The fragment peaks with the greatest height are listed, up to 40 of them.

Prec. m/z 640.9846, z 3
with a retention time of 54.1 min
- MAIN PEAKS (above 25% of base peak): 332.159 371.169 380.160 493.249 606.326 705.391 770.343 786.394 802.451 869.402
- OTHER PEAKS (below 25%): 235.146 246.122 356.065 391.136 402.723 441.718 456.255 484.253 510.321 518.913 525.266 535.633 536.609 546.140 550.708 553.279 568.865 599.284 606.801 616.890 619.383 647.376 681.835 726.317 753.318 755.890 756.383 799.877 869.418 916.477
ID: YSVPLC[Carbamidomethyl]IDGNPVLLSHH, fairly high, 90%
PTMs: carbamidomethylation on C6
Elemental formula: C86H133N23O25S
Precursor error: -12.7 ppm
Explained intensity: 50%
Bonds covered: 7 of 16
Precursor neutral mass: 1919.932 Da
Fragment annotation: y5 (606.326), y7 (802.451), y14++ (786.394), y4 (493.249), int PLC[Carbamidomethyl] (371.169), y6 (705.391), b3-H2O (332.159), y3 (380.160), int PLC[Carbamidomethyl]I (484.253), int PVLLSH (647.376), int PVLLS (510.321), y8 (916.477)

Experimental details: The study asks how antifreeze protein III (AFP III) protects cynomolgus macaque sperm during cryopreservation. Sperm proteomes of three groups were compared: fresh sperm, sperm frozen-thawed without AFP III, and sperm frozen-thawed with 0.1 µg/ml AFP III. Sample details: organism: Macaca fascicularis; material: sperm. Proteins were digested with trypsin. Spectrometer: timsTOF Pro.